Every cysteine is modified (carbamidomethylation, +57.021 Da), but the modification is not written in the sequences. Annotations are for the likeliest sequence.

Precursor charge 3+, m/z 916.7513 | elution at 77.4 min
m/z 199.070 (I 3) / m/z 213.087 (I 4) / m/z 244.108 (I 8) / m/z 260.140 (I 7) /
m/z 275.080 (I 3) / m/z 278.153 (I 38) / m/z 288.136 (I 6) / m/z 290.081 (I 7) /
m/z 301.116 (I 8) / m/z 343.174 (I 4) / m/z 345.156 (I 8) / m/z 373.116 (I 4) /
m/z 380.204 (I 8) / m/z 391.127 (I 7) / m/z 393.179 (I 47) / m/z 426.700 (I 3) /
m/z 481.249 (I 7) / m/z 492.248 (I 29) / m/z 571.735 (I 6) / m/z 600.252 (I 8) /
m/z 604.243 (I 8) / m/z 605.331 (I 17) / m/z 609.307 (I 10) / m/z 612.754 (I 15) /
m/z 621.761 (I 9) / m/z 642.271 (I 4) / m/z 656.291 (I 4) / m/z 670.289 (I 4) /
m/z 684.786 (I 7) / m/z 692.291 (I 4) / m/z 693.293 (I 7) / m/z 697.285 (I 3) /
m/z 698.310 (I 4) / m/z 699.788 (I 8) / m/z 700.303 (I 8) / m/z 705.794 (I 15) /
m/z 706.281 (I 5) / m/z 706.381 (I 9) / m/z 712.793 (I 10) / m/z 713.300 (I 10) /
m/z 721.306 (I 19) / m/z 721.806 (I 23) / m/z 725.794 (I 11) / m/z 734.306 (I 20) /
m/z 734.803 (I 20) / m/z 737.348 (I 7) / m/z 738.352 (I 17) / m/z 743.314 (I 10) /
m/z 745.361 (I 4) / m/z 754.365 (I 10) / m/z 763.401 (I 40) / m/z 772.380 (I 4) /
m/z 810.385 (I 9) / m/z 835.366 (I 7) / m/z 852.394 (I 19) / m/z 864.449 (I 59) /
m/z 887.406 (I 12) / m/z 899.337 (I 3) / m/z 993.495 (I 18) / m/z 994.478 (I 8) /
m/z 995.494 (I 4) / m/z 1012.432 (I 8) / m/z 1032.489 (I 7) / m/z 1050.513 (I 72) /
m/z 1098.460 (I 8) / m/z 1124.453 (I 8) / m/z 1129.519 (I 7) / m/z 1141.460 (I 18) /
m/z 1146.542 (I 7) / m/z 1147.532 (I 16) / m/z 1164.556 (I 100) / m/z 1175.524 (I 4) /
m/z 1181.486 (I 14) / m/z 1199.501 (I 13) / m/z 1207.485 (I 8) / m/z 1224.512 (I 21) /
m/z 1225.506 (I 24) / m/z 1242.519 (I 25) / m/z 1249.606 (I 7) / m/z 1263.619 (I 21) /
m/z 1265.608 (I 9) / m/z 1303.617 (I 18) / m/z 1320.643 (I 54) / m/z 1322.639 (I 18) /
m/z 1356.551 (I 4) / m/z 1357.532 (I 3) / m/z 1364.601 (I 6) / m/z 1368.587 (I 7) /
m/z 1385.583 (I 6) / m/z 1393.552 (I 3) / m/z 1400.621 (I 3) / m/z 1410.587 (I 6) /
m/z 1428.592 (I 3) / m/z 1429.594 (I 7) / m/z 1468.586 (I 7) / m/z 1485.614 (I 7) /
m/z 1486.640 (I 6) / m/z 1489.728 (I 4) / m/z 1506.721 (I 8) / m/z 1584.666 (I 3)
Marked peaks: y2 = 278.153 | y3 = 393.179 | y4 = 492.248 | y5 = 605.331 | y6 = 706.381 | y7 = 763.401 | y8 = 864.449 | y9 = 993.495 | y10 = 1050.513 | y11 = 1164.556 | y12 = 1263.619 | y13 = 1320.643 | y14 = 1506.721 | b3 = 380.204 | b4 = 481.249 | b5 = 609.307 | b6 = 738.352 | b7 = 852.394 | b7++ = 426.700 | b8 = 1012.432 | b9 = 1141.460 | b10 = 1242.519 | b10++ = 621.761 | b11 = 1428.592 | b12 = 1485.614 | b12++ = 743.314 | y11-H2O = 1146.542 | y11-NH3 = 1147.532 | y13-NH3 = 1303.617 | b7-NH3 = 835.366 | b10-H2O = 1224.512 | b10-H2O++ = 612.754 | b11-H2O = 1410.587 | b11-H2O++ = 705.794 | b11-NH3++ = 706.281 | b12-NH3 = 1468.586 | b12-H2O++ = 734.306 | b12-NH3++ = 734.803 | int WG = 244.108 | int TW-CO = 260.140 | int NC = 275.080 | int TW = 288.136 | int CE = 290.081 | int NGE = 301.116 | int WGV = 343.174 | int TWG = 345.156 | int CET-H2O = 373.116 | int CET = 391.127 | b10-H2O M+1 = 1225.506
Interpretation: [Carbamyl]-AKHTQENCETWGVNGETGTLVDMK (prob. 98%)
Mods: carbamylation on the N-terminus | Theoretical neutral mass: 2747.2279 Da | Backbone bonds with an ion: 20 of 23 | Precursor neutral mass: 2747.232 Da

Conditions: The sample was taken from Homo sapiens. The sample: strain: LoVo. The peptides come from proteins digested with trypsin. How were the ions fragmented? By HCD.